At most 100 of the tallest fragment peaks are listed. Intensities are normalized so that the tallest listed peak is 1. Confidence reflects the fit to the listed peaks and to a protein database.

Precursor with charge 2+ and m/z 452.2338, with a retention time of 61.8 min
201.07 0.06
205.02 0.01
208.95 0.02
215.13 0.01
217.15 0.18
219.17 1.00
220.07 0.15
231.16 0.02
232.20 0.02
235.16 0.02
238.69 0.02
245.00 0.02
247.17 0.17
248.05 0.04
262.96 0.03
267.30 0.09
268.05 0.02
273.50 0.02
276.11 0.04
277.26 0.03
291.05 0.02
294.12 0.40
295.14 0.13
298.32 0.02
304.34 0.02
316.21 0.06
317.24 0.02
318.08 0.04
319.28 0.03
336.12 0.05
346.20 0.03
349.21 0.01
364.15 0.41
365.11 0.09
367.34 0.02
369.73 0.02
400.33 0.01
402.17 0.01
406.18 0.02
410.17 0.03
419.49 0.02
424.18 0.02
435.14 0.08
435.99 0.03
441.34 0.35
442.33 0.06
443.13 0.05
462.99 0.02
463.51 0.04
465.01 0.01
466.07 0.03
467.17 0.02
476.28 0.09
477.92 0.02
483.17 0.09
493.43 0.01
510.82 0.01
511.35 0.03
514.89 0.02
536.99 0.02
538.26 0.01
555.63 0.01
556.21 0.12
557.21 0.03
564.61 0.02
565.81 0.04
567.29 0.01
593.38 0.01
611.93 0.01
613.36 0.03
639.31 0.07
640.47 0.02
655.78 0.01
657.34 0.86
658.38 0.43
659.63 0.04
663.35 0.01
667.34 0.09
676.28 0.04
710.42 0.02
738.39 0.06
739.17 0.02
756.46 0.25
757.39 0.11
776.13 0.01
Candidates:
1) FVTDFFK, 99%
Theoretical neutral mass: 902.4538 Da | Share of listed intensity explained: 56% | Residues whose order the peaks leave open: F6-K7
Annotation: 219.17 (a2+); 657.34 (y5+); 658.38 (y5+ M+1); 294.12 (y2+); 441.34 (y3+); 756.46 (y6+); 247.17 (b2+); 556.21 (y4+); 639.31 (y5-H2O+); 442.33 (y3+ M+1); 738.39 (y6-H2O+); 557.21 (y4+ M+1)

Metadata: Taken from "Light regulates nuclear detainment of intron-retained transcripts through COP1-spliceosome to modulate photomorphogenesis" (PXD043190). Species of origin: Arabidopsis thaliana. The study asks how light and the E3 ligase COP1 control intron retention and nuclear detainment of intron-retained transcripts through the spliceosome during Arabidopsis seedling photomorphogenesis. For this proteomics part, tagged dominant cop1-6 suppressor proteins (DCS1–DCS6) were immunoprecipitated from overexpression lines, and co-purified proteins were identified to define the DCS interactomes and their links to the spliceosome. Sample conditions: genotype: DCS5 overexpression (YFP tag); treatment: immunoprecipitation bait DCS5 (YFP tag). Protease for the digest: trypsin. These are HCD spectra acquired on Orbitrap Fusion. Fragments were measured at unit resolution, so match them within 0.5 m/z.